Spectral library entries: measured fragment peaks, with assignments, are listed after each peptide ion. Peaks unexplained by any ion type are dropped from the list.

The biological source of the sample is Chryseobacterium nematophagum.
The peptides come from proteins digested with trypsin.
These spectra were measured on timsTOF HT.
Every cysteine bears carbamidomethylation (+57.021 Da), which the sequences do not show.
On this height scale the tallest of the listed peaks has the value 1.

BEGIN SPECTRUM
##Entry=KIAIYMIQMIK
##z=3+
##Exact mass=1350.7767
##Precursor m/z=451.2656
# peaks
296.19: 0.109 (b(3)-NH3)
391.24: 0.319 (y(3))
398.32: 0.124 (a(4))
426.31: 0.587 (b(4))
461.28: 0.111 (int. IAIY)
501.29: 0.184 (y(4)-H2O)
502.27: 0.450 (y(4)-NH3)
519.29: 0.346 (y(4))
561.37: 0.387 (a(5))
589.37: 0.821 (b(5))
632.38: 1.000 (y(5))
692.42: 0.337 (a(6))
720.41: 0.340 (b(6))
763.42: 0.499 (y(6))
833.49: 0.092 (b(7))
926.49: 0.102 (y(7))
END SPECTRUM
Posterior probability: 99%

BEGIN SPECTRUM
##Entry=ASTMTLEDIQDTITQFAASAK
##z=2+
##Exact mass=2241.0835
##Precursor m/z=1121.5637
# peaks
447.26: 0.352 (y(5))
492.21: 0.194 (b(5))
587.28: 0.264 (b(6)-H2O)
594.33: 0.472 (y(6))
605.30: 0.438 (b(6))
716.33: 0.173 (b(7)-H2O)
722.38: 0.180 (y(7))
823.43: 1.000 (y(8))
849.37: 0.489 (b(8))
936.52: 0.233 (y(9))
944.44: 0.152 (b(9)-H2O)
962.44: 0.225 (b(9))
1037.55: 0.282 (y(10))
1090.50: 0.315 (b(10))
1152.59: 0.177 (y(11))
1280.65: 0.897 (y(12))
1393.74: 0.137 (y(13))
1508.76: 0.276 (y(14))
1637.81: 0.205 (y(15))
END SPECTRUM
Posterior probability: 90%